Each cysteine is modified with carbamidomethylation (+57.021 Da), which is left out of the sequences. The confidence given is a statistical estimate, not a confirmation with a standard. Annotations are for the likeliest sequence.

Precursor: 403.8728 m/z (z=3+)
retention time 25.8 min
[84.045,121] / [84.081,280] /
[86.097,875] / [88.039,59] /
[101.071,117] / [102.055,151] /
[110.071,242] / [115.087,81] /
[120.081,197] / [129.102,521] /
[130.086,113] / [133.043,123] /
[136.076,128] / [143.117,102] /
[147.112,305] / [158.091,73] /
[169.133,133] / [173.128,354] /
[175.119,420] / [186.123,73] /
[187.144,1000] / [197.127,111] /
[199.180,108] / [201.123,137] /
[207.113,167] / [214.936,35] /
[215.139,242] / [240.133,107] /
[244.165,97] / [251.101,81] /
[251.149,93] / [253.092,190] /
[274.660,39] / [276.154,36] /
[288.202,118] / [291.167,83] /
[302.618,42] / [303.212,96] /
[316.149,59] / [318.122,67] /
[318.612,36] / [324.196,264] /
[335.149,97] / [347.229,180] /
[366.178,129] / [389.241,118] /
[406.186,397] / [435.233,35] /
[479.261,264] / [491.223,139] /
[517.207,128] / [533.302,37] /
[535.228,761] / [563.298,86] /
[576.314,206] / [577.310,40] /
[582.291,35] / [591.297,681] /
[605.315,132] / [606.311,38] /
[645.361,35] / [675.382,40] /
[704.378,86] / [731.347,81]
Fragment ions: 84.045 (imm E-H2O); 86.097 (imm L/I); 88.039 (imm D); 102.055 (imm E); 110.071 (imm H); 133.043 (imm C(cam)); 158.091 (y1-NH3); 175.119 (y1); 199.180 (a2); 240.133 (b4++); 318.122 (y2-NH3); 335.149 (y2); 366.178 (y6++); 406.186 (y3); 479.261 (b4); 535.228 (y4); 576.314 (b5); 675.382 (b6); 731.347 (y6)
Candidates, best first:
  ILHDPVEACR	confident, 99%
Chemical formula: C51H84N16O16S; Calculated monoisotopic mass: 1208.5972 Da; Error: -0.5 ppm; Share of listed intensity explained: 38%; Bond coverage: 6 of 9; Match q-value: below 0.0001; Protein: HEAT repeat-containing protein 2 (100124160, A0A7M7LV92); Precursor neutral mass: 1208.597 Da; Residues whose order the peaks leave open: I1-D4

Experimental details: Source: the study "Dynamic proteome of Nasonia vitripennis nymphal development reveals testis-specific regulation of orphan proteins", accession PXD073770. Sampled organism(s): Nasonia vitripennis. The digest was prepared with trypsin. Mass spectrometer: Q Exactive HF.